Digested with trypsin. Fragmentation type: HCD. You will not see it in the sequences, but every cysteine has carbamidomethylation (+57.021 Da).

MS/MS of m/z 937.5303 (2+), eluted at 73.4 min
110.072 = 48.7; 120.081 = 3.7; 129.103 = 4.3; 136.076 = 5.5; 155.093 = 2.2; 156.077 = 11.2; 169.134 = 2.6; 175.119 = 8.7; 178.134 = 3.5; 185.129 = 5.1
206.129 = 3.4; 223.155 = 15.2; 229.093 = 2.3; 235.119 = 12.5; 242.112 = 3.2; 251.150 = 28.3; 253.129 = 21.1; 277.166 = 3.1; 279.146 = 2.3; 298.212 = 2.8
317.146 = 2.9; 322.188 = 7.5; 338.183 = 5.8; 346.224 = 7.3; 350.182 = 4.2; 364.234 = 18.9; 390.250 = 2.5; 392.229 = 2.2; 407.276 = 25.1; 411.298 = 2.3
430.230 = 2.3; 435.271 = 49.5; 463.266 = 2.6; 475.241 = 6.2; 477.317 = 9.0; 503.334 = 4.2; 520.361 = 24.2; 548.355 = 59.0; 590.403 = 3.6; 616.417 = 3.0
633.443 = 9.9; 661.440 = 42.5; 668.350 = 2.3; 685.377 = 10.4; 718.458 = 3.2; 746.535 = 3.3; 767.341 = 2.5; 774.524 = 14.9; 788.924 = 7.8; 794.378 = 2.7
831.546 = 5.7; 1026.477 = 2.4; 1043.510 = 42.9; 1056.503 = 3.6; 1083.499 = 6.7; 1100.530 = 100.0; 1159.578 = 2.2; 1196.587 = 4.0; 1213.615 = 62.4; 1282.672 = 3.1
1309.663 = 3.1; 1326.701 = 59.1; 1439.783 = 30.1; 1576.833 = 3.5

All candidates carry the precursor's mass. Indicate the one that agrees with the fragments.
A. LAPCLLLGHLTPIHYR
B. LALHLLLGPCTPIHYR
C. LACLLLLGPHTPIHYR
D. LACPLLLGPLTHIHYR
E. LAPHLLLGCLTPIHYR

Answer: B (LALHLLLGPCTPIHYR).

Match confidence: 0.99
Peak labels:
  110.072 H immonium
  136.076 Y immonium
  175.119 y1
  185.129 b2
  223.155 internal LH-CO
  251.150 internal LH
  298.212 b3
  322.188 internal ALH
  338.183 y2
  364.234 internal LHL
  407.276 a4
  435.271 b4
  475.241 y3
  477.317 internal LHLL
  520.361 a5
  548.355 b5
  633.443 a6
  661.440 b6
  668.350 y5-NH3
  685.377 y5
  774.524 b7
  788.924 y13^2+
  831.546 b8
  1026.477 y8-NH3
  1043.510 y8
  1083.499 y9-NH3
  1100.530 y9
  1196.587 y10-NH3
  1213.615 y10
  1309.663 y11-NH3
  1326.701 y11
  1439.783 y12
  1576.833 y13